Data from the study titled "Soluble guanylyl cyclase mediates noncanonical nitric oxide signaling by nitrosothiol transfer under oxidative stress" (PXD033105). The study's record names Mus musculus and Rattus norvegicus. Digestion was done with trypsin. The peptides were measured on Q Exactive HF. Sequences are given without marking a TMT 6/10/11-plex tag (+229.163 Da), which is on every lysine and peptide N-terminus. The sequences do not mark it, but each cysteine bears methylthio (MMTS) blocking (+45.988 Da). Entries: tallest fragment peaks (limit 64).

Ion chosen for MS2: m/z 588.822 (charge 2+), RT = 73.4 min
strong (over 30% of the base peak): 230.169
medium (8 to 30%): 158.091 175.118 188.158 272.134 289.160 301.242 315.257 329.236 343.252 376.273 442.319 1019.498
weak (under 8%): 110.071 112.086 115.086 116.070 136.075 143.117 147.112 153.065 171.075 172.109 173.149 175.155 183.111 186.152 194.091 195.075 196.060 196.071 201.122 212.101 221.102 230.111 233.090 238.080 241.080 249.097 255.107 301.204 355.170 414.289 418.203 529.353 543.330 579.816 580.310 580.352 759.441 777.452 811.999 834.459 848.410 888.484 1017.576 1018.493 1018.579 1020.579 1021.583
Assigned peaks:
230.169 → intact tag
175.118 → y1
289.160 → y2
329.236 → b1
301.242 → a1
442.319 → b2
158.091 → y1-NH3
272.134 → y2-NH3
759.441 → b5
579.816 → p-H2O++
888.484 → b6
580.310 → p-NH3++
848.410 → y7
418.203 → y3
529.353 → b3
112.086 → imm R-NH3
Peptide: VLSTEENR
Match confidence: 0.99
Matched intensity: 57%
Backbone bonds with an ion: 6 of 7
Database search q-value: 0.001
Measured neutral mass: 1175.629 Da
Residues whose order the peaks leave open: T4-E5